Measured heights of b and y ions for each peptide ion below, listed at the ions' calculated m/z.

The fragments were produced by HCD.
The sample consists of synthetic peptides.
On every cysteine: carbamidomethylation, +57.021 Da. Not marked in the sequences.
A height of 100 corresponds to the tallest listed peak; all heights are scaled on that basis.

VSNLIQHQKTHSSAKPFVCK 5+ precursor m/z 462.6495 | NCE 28
147.113 / 14 y1
187.108 / 27 b2
301.151 / 6 b3
307.143 / 20 y2
325.670 / 62 y5²⁺
387.534 / 4 y10³⁺
406.212 / 19 y3
421.217 / 8 y11³⁺
512.268 / 23 y9²⁺
552.288 / 53 y14³⁺
580.798 / 18 y10²⁺
586.320 / 7 b16³⁺
594.974 / 26 y15³⁺
631.322 / 12 y11²⁺
632.668 / 100 y16³⁺
650.333 / 49 y5
670.363 / 77 y17³⁺
708.377 / 28 y18³⁺
827.928 / 9 y14²⁺

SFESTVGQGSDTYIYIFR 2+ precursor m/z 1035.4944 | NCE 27
175.119 / 8 y1
235.108 / 19 b2
322.187 / 21 y2
364.150 / 21 b3
435.271 / 14 y3
451.182 / 7 b4
552.230 / 6 b5
598.335 / 33 y4
651.298 / 6 b6
708.320 / 2 b7
710.349 / 4 y12²⁺
711.419 / 11 y5
759.883 / 2 y13²⁺
836.378 / 5 b8
874.482 / 7 y6
893.400 / 2 b9
975.530 / 10 y7
1090.557 / 10 y8
1177.589 / 14 y9
1234.610 / 65 y10
1362.669 / 16 y11
1419.690 / 100 y12
1518.759 / 17 y13
1619.806 / 5 y14
1706.838 / 5 y15

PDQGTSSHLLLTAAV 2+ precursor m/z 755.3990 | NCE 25
118.086 / 1 y1
189.123 / 14 y2
213.087 / 7 b2
260.160 / 8 y3
341.146 / 10 b3
361.208 / 17 y4
398.167 / 3 b4
462.215 / 7 b9²⁺
474.292 / 6 y5
499.215 / 6 b5
518.757 / 23 b10²⁺
575.299 / 40 b11²⁺
625.822 / 59 b12²⁺
661.341 / 81 b13²⁺
696.859 / 100 b14²⁺
810.338 / 4 b8
923.422 / 9 b9
1011.583 / 2 y10
1036.506 / 25 b10
1149.590 / 32 b11
1169.652 / 3 y12
1250.638 / 10 b12
1321.675 / 4 b13

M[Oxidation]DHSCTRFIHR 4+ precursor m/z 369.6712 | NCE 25
156.593 / 15 y2²⁺
175.119 / 76 y1
200.568 / 2 b3²⁺
277.165 / 7 y6³⁺
286.669 / 2 y4²⁺
312.178 / 78 y2
330.508 / 5 y7³⁺
359.519 / 57 y8³⁺
364.719 / 10 y5²⁺
400.129 / 2 b3
405.205 / 93 y9³⁺
415.243 / 73 y6²⁺
425.262 / 7 y3
443.547 / 75 y10³⁺
452.674 / 2 b7²⁺
495.259 / 52 y7²⁺
526.208 / 5 b8²⁺
538.775 / 100 y8²⁺
572.330 / 8 y4
582.750 / 9 b9²⁺

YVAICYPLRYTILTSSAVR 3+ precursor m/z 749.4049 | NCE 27
175.119 / 2 y1
263.139 / 28 b2
334.176 / 19 b3
432.257 / 2 y4
447.260 / 3 b4
519.289 / 7 y5
620.336 / 11 y6
733.420 / 12 y7
738.930 / 17 y13²⁺
770.354 / 1 b6
820.462 / 18 y14²⁺
846.504 / 3 y8
864.463 / 1 b14²⁺
900.477 / 49 y15²⁺
947.552 / 1 y9
957.019 / 24 y16²⁺
992.538 / 100 y17²⁺
1042.072 / 8 y18²⁺

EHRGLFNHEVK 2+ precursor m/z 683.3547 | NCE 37
147.113 / 27 y1
246.181 / 27 y2
267.109 / 25 b2
370.696 / 2 b6²⁺
375.224 / 6 y3
423.210 / 12 b3
427.717 / 15 b7²⁺
480.231 / 2 b4
496.246 / 80 b8²⁺
512.283 / 6 y4
550.304 / 2 y9²⁺
560.768 / 68 b9²⁺
593.315 / 8 b5
610.302 / 14 b10²⁺
618.833 / 9 y10²⁺
626.326 / 3 y5
740.384 / 17 b6
854.427 / 100 b7
943.500 / 4 y8
991.486 / 19 b8
1120.528 / 11 b9
1219.597 / 1 b10

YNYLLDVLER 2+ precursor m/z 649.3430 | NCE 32
175.119 / 13 y1
278.114 / 100 b2
304.162 / 6 y2
372.716 / 1 y6²⁺
417.246 / 10 y3
441.177 / 32 b3
510.790 / 1 y8²⁺
516.314 / 30 y4
554.261 / 3 b4
631.341 / 46 y5
667.345 / 1 b5
744.425 / 83 y6
782.372 / 1 b6
857.509 / 48 y7
1020.572 / 49 y8
1134.615 / 9 y9

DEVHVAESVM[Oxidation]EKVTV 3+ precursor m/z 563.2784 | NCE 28
110.071 / 18 immonium H
118.086 / 84 y1
219.134 / 49 y2
245.077 / 24 b2
361.691 / 28 y6²⁺
390.680 / 6 b7²⁺
411.225 / 18 y7²⁺
434.196 / 12 b8²⁺
446.297 / 9 y4
481.204 / 13 b4
575.340 / 26 y5
580.273 / 33 b5
651.310 / 18 b6
722.375 / 100 y6
722.379 / 100 y13²⁺
735.351 / 43 b13²⁺
780.352 / 32 b7
785.875 / 32 b14²⁺
867.384 / 56 b8
908.476 / 7 y8
966.453 / 9 b9

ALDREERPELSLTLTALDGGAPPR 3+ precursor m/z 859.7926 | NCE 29
175.119 / 18 y1
369.224 / 24 y3
435.725 / 15 b7²⁺
548.773 / 16 b9²⁺
554.305 / 98 y6
585.299 / 19 b5
648.831 / 9 b11²⁺
669.331 / 21 y7
705.373 / 10 b12²⁺
714.342 / 11 b6
782.416 / 18 y8
853.453 / 25 y9
862.963 / 14 b15²⁺
898.481 / 12 b16²⁺
932.518 / 18 y18²⁺
954.500 / 32 y10
955.023 / 10 b17²⁺
967.496 / 7 b8
1012.537 / 100 b18²⁺
1067.584 / 7 y11
1069.558 / 14 b20²⁺
1096.538 / 9 b9
1105.077 / 28 b21²⁺
1168.632 / 22 y12

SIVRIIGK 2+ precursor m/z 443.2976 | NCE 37
147.113 / 20 y1
201.123 / 19 b2
204.134 / 40 y2
228.650 / 6 b4²⁺
285.192 / 1 b5²⁺
300.192 / 2 b3
317.218 / 7 y3
343.240 / 4 y6²⁺
370.245 / 1 b7²⁺
399.782 / 6 y7²⁺
430.302 / 3 y4
456.293 / 57 b4
569.377 / 39 b5
586.404 / 19 y5
682.461 / 18 b6
685.472 / 100 y6
739.482 / 20 b7
798.556 / 5 y7